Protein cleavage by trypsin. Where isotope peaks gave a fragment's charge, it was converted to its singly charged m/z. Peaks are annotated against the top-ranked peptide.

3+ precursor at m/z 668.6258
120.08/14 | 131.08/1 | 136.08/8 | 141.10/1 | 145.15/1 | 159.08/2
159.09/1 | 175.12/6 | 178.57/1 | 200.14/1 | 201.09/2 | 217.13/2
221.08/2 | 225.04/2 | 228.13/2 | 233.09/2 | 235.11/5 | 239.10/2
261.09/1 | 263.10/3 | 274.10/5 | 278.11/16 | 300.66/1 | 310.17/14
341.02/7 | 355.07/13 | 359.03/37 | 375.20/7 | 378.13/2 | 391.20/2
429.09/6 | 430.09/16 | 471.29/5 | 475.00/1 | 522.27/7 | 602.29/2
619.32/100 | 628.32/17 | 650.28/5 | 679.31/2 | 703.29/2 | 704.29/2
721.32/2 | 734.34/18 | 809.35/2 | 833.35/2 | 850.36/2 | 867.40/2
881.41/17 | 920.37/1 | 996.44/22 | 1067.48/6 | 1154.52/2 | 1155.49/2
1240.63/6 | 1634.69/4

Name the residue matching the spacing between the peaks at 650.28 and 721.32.
Delta = 71.04; match: alanine (A) (residue mass 71.04).

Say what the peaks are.
175.12 y1, 375.20 y3, 522.27 y4, 619.32 y5, 310.17 y5^2+, 734.34 y6, 881.41 y7, 996.44 y8, 1067.48 y9, 1154.52 y10, 278.11 b2, 391.20 b3, 650.28 b6, 721.32 b7, 850.36 b8, 602.29 y5-NH3, 261.09 b2-NH3, 704.29 b7-NH3, 833.35 b8-NH3, 920.37 b9-NH3, 131.08 SA-CO internal, 159.08 SA internal, 200.14 NL-CO internal, 201.09 AE internal, 228.13 NL internal, 235.11 DF-CO internal, 263.10 DF internal, 274.10 SAD internal, 378.13 DFD internal, 120.08 Imm-F, 136.08 Imm-Y

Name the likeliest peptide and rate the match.
* YNLSGDAESADFDPFAER: confident, 99%

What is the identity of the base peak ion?
That peak, m/z 619.32, is y5: the last 5 residues (PFAER), charge 1+.